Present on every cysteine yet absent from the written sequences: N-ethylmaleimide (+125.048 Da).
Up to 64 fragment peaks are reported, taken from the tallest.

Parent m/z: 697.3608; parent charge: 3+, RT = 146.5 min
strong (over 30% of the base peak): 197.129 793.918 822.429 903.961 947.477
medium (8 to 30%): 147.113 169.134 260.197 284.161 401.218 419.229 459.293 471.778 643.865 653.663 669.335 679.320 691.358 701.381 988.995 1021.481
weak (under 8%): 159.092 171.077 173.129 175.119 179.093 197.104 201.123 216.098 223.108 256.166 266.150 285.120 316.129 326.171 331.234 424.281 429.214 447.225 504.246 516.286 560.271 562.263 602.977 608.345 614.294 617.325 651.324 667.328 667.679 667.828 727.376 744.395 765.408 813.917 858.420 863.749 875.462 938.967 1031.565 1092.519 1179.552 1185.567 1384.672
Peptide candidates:
#1 [Delta:H(2)C(2)]-LGSYGGQDAAIRPFGDGAALK | 0.45
Neutral mass: 2089.061 Da
Peak labels: 822.429: y17^2, 197.129: b2, 947.477: y19^2, 903.961: y18^2, 793.918: y16^2, 284.161: b3, 169.134: a2, 643.865: y13^2, 147.113: y1, 260.197: y2, 459.293: y5, 419.229: a4, 701.381: y14^2, 691.358: prec-18^3, 266.150: b3-18, 875.462: y9, 813.917: y17-17^2, 504.246: b5, 765.408: y15^2, 429.214: b4-18, 602.977: y18^3, 256.166: a3, 331.234: y3, 447.225: b4, 938.967: y19-17^2, 608.345: y12^2, 516.286: y10^2, 1031.565: y10

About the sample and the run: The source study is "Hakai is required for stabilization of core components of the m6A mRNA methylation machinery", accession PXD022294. The analysed material came from Drosophila melanogaster. Proteolysis was carried out with trypsin. Note that the data were acquired on Q Exactive Plus with HCD fragmentation.